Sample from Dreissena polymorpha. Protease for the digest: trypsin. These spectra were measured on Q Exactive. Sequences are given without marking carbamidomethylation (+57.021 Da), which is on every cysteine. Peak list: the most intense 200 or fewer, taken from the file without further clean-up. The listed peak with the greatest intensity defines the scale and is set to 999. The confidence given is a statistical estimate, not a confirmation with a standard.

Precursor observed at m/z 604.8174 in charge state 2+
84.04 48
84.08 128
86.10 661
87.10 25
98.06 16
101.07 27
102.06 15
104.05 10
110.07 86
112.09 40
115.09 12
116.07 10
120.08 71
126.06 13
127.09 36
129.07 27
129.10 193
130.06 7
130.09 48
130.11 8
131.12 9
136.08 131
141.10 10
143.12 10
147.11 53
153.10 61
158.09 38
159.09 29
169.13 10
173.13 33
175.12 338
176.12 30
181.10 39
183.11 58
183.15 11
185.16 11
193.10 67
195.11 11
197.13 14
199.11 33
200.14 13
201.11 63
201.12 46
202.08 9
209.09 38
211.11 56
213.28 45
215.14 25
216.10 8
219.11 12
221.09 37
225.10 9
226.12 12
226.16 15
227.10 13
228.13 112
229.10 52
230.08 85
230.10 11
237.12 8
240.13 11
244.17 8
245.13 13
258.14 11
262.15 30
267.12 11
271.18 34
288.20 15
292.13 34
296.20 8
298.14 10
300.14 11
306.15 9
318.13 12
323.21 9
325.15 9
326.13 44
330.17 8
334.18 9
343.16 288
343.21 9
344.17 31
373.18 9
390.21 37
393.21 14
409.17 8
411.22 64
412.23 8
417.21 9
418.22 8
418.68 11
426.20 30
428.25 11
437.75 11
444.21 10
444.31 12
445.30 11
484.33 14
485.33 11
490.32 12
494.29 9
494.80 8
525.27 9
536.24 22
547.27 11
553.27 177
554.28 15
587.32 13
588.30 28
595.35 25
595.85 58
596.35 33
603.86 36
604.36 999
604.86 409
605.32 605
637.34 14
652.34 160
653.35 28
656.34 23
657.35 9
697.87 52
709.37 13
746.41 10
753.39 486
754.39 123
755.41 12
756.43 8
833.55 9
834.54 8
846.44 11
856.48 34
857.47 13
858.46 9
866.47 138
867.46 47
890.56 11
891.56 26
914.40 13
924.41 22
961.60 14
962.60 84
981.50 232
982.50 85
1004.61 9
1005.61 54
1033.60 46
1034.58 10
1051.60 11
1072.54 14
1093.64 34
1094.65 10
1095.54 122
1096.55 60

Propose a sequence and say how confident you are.
INDITVYQSR (confidence 99%)

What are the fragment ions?
84.04 imm(Q-NH3); 86.10 imm(L/I); 87.10 imm(L/I) iso1; 101.07 imm(Q); 112.09 imm(R-NH3); 136.08 imm(Y); 158.09 y1-NH3; 173.13 internal TV-CO; 175.12 y1; 176.12 y1 iso1; 183.11 internal TV-H2O; 197.13 internal IT-H2O; 200.14 a2; 201.12 internal TV; 202.08 internal ND-CO; 211.11 b2-NH3; 215.14 internal IT; 216.10 internal QS; 228.13 b2; 230.08 internal ND; 245.13 y2-NH3; 262.15 y2; 292.13 internal YQ; 325.15 b3-H2O; 326.13 b3-NH3; 343.16 b3; 344.17 b3 iso1; 373.18 y3-NH3; 390.21 y3; 444.21 internal NDIT; 536.24 y4-NH3; 553.27 y4; 554.28 y4 iso1; 652.34 y5; 653.35 y5 iso1; 753.39 y6; 754.39 y6 iso1; 866.47 y7; 981.50 y8; 982.50 y8 iso1; 1095.54 y9; 1096.55 y9 iso1